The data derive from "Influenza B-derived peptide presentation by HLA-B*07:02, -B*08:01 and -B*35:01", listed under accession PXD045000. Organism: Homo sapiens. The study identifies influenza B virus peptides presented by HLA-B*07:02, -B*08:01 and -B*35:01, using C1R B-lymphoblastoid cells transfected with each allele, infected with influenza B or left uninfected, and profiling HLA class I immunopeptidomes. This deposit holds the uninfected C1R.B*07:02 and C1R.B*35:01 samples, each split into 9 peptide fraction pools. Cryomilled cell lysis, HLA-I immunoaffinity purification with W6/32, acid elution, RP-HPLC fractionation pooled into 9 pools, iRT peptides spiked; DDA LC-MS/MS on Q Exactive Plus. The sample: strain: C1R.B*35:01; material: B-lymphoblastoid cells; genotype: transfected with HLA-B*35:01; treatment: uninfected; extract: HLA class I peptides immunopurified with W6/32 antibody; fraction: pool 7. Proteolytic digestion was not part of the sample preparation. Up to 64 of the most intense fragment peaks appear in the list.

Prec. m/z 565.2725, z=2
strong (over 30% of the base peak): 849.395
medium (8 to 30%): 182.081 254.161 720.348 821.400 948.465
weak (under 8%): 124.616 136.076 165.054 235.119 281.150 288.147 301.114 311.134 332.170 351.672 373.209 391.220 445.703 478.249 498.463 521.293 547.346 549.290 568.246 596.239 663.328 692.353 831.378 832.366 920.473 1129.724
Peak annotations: {"immonium Y": 136.076, "y1": 182.081, "internal PH": 235.119, "b2": 254.161, "y2": 281.150, "internal NGE": 301.114, "b6 2+": 332.170, "b7-H2O 2+": 351.672, "b3-H2O": 373.209, "b3": 391.220, "b4": 478.249, "a5": 521.293, "b5": 549.290, "b6": 663.328, "b7": 720.348, "a8": 821.400, "b8-H2O": 831.378, "b8-NH3": 832.366, "b8": 849.395, "a9": 920.473, "b9": 948.465}
Best hit: RPHSANGEVY (prob. 99%)
Mods: none; Chemical formula: C48H72N16O16; Calculated mass: 1128.5312 Da; Share of listed intensity explained: 91%; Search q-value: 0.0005; Source protein: Nuclear receptor-interacting protein 1 (NRIP1, P48552); Protein positions: 1135-1144; Taxon: Homo sapiens; Precursor neutral mass: 1128.530 Da; Residues the ladder does not order: R1-P2